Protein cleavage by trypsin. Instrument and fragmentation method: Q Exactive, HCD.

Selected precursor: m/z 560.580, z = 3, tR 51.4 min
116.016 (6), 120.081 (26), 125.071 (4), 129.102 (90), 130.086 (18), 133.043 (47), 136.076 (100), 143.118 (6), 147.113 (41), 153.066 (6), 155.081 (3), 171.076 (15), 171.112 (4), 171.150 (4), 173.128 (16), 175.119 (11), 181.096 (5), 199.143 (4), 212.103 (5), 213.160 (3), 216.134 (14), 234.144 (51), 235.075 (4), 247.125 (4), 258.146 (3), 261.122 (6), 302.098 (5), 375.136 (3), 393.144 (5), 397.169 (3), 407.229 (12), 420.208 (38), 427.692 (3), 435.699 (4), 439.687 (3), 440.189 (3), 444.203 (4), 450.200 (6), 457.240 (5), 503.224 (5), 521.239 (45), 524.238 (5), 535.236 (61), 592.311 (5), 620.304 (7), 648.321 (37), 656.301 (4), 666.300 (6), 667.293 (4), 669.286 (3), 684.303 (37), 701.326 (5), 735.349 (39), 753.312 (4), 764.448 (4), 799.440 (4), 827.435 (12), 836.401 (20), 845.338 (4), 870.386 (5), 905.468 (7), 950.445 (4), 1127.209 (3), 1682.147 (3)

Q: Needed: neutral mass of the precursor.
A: The m/z less the proton mass (1.00728), all multiplied by 3, is 1678.718 Da.

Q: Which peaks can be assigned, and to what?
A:
mz,ion
147.11,y1 +K
234.14,y2 +S
420.21,y4 +GE
535.24,y5 +D
648.32,y6 +I
735.35,y7 +S
836.40,y8 +T
216.13,b2 +KS
450.20,b4 +M[+15.9949]S
521.24,b5 +A
261.12,b5(2+)
684.30,b6 +Y
129.10,y1-18
130.09,y1-17
457.24,b5-64
503.22,b5-18
620.30,b6-64
235.08,internal-SM[+15.9949]
302.10,internal-DGE
393.14,internal-SM[+15.9949]SA
133.04,C(cam) immonium
136.08,Y immonium

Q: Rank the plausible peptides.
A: KSM[+15.9949]SAYC[+57.0215]TSIDGESK [99%]

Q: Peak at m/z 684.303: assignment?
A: m/z 684.303 is assigned as b6, that is, the first 6 residues (KSMSAY), charge 1+.

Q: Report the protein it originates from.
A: Calcium-transporting ATPase (TRIADDRAFT_28963, B3S4L8, Trichoplax adhaerens), residues 493 to 507.

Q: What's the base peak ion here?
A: m/z 136.076 = Y immonium; the immonium ion of tyrosine.

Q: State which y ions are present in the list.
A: y1, y2, y4, y5, y6, y7 and y8.